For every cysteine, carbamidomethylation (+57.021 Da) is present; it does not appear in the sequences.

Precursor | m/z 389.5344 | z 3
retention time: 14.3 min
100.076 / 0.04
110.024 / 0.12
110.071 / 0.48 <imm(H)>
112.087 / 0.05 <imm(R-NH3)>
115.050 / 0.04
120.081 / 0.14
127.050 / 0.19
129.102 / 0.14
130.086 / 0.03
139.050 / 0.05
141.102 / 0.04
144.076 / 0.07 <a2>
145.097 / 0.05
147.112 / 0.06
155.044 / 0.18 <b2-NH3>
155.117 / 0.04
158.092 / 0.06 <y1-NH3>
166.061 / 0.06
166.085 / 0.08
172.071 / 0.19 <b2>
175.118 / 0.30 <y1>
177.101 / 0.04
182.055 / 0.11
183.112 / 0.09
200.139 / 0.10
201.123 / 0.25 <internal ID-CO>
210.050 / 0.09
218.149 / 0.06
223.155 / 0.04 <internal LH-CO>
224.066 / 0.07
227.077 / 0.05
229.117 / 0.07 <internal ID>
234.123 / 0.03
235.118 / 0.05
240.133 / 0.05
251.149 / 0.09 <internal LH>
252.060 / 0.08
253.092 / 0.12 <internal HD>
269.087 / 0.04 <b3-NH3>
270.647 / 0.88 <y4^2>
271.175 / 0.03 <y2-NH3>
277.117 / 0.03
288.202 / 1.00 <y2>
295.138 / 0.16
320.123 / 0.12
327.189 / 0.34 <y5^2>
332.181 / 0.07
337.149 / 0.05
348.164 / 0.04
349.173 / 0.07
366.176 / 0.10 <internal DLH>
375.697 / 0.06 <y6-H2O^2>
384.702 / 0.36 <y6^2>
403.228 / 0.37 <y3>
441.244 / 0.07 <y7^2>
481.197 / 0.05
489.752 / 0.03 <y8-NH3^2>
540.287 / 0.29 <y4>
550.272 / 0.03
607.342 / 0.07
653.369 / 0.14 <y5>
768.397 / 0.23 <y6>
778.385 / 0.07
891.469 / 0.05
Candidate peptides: {"NGNIDLHDLR": "99%"}
Mods: none | Chemical formula: C48H79N17O17 | Precursor mass error: -2.2 ppm | Cleavages seen: 8 of 9 | Order not shown by the fragments: N1-G2

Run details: Digested with trypsin. Fragmentation by HCD; spectra measured on Q Exactive HF.